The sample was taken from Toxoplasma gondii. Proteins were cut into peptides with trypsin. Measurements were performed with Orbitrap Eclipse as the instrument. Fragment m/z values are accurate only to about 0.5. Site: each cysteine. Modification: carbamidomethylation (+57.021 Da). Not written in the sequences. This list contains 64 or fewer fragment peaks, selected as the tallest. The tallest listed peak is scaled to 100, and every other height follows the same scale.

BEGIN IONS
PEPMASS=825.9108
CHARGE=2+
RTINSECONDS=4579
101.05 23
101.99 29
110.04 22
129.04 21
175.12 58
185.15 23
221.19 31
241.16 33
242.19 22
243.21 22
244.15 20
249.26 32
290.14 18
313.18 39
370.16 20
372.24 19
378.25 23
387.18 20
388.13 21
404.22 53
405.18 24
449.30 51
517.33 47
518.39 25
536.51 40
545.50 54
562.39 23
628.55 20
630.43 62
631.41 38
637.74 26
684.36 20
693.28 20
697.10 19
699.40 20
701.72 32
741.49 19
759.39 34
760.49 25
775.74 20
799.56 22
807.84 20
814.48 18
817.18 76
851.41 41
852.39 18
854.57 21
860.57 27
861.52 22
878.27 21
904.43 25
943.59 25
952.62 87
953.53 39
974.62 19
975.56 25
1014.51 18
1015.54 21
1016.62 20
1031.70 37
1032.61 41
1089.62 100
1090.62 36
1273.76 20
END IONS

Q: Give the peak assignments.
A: 175.12 = y1, 290.14 = y2, 851.41 = y7, 952.62 = y8, 1089.62 = y9, 545.50 = y9^2+, 1273.76 = y11, 637.74 = y11^2+, 775.74 = y13^2+, 249.26 = b2, 378.25 = b3, 449.30 = b4, 562.39 = b5, 699.40 = b6, 221.19 = a2, 817.18 = p-18^2+, 110.04 = Imm-H, 852.39 = y7 isotope, 953.53 = y8 isotope, 1090.62 = y9 isotope

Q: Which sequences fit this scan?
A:
1. TFEALHTFETALDR, 99%

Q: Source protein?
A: Uncharacterized protein (TGME49_295420, A0A125YIK6), residues 706 to 719.

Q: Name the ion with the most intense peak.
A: Ion: y9. m/z: 1089.62. Corresponds to the last 9 residues (HTFETALDR), charge 1+.